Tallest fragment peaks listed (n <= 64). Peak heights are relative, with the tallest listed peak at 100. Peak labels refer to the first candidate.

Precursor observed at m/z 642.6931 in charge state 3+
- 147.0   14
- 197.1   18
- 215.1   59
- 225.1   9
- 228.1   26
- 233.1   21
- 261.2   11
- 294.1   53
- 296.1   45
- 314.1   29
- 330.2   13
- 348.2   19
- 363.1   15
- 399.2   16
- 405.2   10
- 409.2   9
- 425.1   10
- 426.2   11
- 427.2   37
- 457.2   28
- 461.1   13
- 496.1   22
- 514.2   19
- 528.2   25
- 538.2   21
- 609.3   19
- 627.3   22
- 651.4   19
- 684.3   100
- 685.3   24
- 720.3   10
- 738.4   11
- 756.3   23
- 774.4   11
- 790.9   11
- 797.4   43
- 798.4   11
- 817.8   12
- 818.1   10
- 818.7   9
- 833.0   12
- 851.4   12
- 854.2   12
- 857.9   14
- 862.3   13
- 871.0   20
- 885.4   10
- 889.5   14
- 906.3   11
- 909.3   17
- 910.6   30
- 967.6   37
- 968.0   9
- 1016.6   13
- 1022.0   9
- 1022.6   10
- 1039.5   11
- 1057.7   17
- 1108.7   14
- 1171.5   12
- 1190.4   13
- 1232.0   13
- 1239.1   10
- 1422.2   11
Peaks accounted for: y1 = 147.0 | y2 = 294.1 | y3 = 457.2 | y4 = 528.2 | y5 = 627.3 | y6 = 684.3 | y7 = 797.4 | y8 = 910.6 | y9 = 1057.7 | b4 = 427.2 | b7 = 756.3 | b9 = 1016.6 | y5-H2O = 609.3 | b2-H2O = 225.1 | b4-H2O = 409.2 | b5-H2O = 538.2 | b6-H2O = 651.4 | b7-H2O = 738.4 | b8-H2O = 851.4 | b8-H2O^2 = 426.2 | a2 = 215.1 | a4 or y7^2 = 399.2 | y6 iso1 = 685.3 | y7 iso1 = 798.4
Possible peptides:
* ELPSEISIFLLGVAYFK, 99%
Molecular formula: C94H144N18O25
Monoisotopic mass: 1925.0550 Da
Precursor error: +1.3 ppm
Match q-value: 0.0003
Observed mass: 1925.057 Da

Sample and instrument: Cleavage enzyme: trypsin. Precursor fragmentation: HCD. The fragment scans are low resolution (about ±0.5 m/z).